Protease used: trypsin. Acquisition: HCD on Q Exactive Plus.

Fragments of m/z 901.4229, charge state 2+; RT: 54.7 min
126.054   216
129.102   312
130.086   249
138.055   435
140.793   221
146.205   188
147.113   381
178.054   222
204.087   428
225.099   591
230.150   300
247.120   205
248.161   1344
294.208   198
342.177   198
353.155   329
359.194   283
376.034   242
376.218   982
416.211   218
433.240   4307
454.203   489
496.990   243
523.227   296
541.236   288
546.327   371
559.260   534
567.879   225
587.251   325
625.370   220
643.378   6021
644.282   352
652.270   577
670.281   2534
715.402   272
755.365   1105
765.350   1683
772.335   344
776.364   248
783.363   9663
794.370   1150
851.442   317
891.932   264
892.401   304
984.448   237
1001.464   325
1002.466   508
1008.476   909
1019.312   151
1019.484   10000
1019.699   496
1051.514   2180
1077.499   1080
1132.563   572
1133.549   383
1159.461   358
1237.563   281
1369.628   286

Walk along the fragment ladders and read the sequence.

Precursor at m/z 901.4229 and 2+, hence neutral mass 1800.831 Da.

Beginning at water plus a proton (19.018), read the y ions from the C-terminus:
y1 147.113: +128.095 = K
y2 248.161: +101.048 = T
y3 376.218: +128.057 = Q
y4 433.240: +57.022 = G
y5 546.327: +113.087 = L/I
y6 643.378: +97.051 = P
y7 794.370: +150.992 = C(+47.98)
y9 1019.484: +225.114 = a gap consistent with P + Q
y10 1132.563: +113.079 = L/I
The gap from the last y ion to the whole peptide (MH+) is 669.28, which corresponds to a stretch that the mass alone does not identify

Here is the b series, read from the N-terminus and starting from a proton (1.007):
b2 225.099: +224.092 = a gap consistent with H + S
b3 353.155: +128.056 = Q
b4 454.203: +101.048 = T
b5 541.236: +87.033 = S
b6 670.281: +129.045 = E
b7 783.363: +113.082 = L/I
b9 1008.476: +225.113 = a gap consistent with P + Q
b10 1159.461: +150.985 = C(+47.98)

Result: [224.092]QTSEL[225.113]C[Trioxidation]PLGQTK, incomplete where a mass is shown. Each L may be isoleucine.

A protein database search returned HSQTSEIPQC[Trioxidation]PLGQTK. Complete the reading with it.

Gap 224.092 -> HS (224.091)
Gap 225.113 -> PQ (225.111)
The peptide's calculated mass is 1800.831 Da.

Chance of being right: 90%
Marked peaks:
1019.484 y9
783.363 b7
643.378 y6
433.240 y4
670.281 b6
765.350 b7-H2O
248.161 y2
794.370 y7
755.365 a7
376.218 y3
1008.476 b9
225.099 b2
652.270 b6-H2O
1132.563 y10
1002.466 y9-NH3
454.203 b4
147.113 y1
546.327 y5
1159.461 b10
353.155 b3
587.251 int(PQC[Trioxidation]PL)
1001.464 y9-H2O
129.102 y1-H2O
230.150 y2-H2O
523.227 b5-H2O
541.236 b5
359.194 y3-NH3
130.086 y1-NH3
776.364 y7-H2O
625.370 y6-H2O
416.211 y4-NH3